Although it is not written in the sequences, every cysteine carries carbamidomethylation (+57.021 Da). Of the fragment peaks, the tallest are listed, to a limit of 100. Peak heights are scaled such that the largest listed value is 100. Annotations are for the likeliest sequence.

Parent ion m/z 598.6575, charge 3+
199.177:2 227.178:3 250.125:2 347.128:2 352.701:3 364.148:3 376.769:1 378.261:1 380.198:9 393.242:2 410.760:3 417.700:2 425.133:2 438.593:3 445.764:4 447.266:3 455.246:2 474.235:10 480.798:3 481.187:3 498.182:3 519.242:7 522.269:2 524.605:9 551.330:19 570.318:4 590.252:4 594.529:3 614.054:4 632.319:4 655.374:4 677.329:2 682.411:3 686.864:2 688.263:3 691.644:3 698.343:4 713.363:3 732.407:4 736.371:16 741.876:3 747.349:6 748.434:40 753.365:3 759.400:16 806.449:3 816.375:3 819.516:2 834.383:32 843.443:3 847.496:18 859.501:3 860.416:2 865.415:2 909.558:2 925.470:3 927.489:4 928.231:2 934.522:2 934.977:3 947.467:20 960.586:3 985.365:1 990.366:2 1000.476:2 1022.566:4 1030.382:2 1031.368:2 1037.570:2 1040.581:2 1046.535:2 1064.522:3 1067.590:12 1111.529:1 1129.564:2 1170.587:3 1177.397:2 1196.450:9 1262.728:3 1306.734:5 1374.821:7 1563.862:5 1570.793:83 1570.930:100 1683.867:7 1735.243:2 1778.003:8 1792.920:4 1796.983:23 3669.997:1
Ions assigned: y5 519.242, y6 +L 632.319, y7 +D 747.349, y8 +S 834.383, y8++ 417.700, y9 +L 947.467, y9++ 474.235, y10 +V 1046.535, b5 748.434, b6 +V 847.496, b7 +L 960.586, b7++ 480.798, y8-H2O 816.375
Proposed peptide: RYTLK[hydroxyisobutyryl]VLSDLGEGEK
P(correct): 40%

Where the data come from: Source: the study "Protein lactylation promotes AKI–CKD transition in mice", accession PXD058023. Taxon: Mus musculus. The protease used was trypsin. Spectrometer: timsTOF Pro. Note that fragments of known charge are reported as if singly charged.